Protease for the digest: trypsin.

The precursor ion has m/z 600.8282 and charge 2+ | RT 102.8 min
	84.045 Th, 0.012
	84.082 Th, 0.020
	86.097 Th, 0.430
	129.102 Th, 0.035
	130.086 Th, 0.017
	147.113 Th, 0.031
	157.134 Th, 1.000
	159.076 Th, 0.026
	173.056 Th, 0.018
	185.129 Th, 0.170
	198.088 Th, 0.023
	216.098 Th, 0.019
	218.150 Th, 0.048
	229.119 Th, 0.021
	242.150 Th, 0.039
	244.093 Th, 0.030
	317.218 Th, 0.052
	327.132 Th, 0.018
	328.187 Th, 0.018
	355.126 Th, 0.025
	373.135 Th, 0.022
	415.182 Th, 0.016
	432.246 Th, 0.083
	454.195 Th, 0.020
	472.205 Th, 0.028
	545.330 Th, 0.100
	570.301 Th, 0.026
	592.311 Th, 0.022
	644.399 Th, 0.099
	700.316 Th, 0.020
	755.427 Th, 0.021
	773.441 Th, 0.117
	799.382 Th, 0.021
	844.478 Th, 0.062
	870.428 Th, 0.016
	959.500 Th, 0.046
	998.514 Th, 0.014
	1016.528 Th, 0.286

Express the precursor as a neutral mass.
Subtract 1.00728 from the m/z and multiply the result by 2: 1199.642 Da.

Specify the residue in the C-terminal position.
Lysine, K.

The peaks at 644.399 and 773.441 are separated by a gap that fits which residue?
The spacing of 129.042 matches glutamate (E), whose residue mass is 129.043.

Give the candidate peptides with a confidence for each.
AIGN(+0.98)AEVIDVAK
Match probability: 0.99

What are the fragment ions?
147.113 is y1 | 218.150 is y2 | 317.218 is y3 | 432.246 is y4 | 545.330 is y5 | 644.399 is y6 | 773.441 is y7 | 844.478 is y8 | 959.500 is y9 | 1016.528 is y10 | 185.129 is b2 | 242.150 is b3 | 129.102 is y1-H2O | 130.086 is y1-NH3 | 755.427 is y7-H2O | 998.514 is y10-H2O | 157.134 is a2 | 592.311 is precursor-NH3++ | 173.056 is GN(+0.98) internal | 229.119 is EV internal | 244.093 is GN(+0.98)A internal | 328.187 is VID internal | 373.135 is GN(+0.98)AE internal | 415.182 is N(+0.98)AEV internal | 84.045 is imm E-H2O | 84.082 is imm K-NH3 | 86.097 is imm L/I

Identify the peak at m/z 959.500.
That peak, m/z 959.500, is y9: the last 9 residues (NAEVIDVAK), charge 1+.